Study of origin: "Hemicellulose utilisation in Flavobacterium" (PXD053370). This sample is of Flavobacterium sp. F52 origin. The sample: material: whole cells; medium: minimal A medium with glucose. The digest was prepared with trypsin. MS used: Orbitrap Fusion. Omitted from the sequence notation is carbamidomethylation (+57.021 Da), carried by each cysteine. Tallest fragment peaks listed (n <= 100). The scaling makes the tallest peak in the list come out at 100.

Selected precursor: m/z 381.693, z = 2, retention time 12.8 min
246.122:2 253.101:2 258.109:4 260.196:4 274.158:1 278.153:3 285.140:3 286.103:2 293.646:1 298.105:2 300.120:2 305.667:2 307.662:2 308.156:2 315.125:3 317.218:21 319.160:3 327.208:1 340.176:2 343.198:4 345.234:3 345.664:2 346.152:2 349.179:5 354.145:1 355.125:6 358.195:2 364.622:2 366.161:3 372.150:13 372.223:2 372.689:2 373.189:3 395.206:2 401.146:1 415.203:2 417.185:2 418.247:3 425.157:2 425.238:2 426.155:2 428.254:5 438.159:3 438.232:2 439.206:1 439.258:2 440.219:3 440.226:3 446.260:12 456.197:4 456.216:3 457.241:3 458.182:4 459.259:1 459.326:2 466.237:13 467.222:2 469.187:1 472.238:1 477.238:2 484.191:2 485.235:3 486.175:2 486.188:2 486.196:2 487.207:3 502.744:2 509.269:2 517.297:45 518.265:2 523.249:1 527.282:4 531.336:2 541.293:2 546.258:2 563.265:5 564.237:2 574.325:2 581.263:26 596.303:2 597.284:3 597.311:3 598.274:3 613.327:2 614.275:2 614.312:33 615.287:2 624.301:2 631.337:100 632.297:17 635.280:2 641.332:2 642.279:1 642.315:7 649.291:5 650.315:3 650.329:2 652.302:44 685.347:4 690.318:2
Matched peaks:
m/z 260.20: y(2)
m/z 317.22: y(3)
m/z 446.26: y(4)
m/z 517.30: y(5)
m/z 631.34: y(6)
m/z 428.25: y(4)-H2O
m/z 613.33: y(6)-H2O
m/z 614.31: y(6)-NH3
m/z 307.66: y(6)-NH3++
m/z 372.69: parent-H2O++
m/z 258.11: internal AEG
m/z 372.15: internal NAEG
Proposed peptide: MNAEGIK 0.99
Modifications: none; Molecular formula: C31H55N9O11S; Calculated monoisotopic mass: 761.3742 Da; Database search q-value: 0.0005; Order not shown by the fragments: I6-K7